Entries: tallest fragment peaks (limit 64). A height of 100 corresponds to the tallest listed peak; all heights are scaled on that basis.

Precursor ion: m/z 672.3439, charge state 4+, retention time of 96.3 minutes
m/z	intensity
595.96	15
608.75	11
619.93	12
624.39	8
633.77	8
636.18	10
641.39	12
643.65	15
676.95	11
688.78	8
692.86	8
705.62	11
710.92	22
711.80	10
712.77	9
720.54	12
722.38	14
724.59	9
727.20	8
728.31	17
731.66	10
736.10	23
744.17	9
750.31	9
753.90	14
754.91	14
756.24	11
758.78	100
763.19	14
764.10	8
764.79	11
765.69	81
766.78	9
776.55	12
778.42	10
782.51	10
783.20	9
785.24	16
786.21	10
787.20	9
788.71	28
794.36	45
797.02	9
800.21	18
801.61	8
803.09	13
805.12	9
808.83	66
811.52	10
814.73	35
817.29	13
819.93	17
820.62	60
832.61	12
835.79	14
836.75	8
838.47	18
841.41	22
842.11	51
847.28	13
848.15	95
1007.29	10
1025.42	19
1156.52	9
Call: DIGLELDKLNKLYPKYNFQSC(+57.02)Q, 0.99
PTMs: carbamidomethylation on C21
Formula: C121H188N30O37S
Theoretical neutral mass: 2685.3472 Da
Mass error: -0.3 ppm
Cleavages seen: 6 of 21
Taxon: Schizosaccharomyces pombe
Fragment ions: 758.78 b13²⁺; 794.36 b20³⁺; 641.39 b6; 756.24 b7; 724.59 y11²⁺; 783.20 y6

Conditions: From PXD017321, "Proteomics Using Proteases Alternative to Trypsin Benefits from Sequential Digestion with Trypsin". Species: Schizosaccharomyces pombe OY26. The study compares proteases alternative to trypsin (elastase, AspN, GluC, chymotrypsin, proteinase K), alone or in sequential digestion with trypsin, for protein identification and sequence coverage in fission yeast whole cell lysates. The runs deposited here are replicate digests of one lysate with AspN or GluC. Sample details: strain: oy26; material: whole cell lysate; extract: in-gel digest with AspN. The digestion used Asp-N. Mass spectrometer LTQ Orbitrap Elite, fragmentation CID. Expect fragment mass errors of up to 0.5 m/z.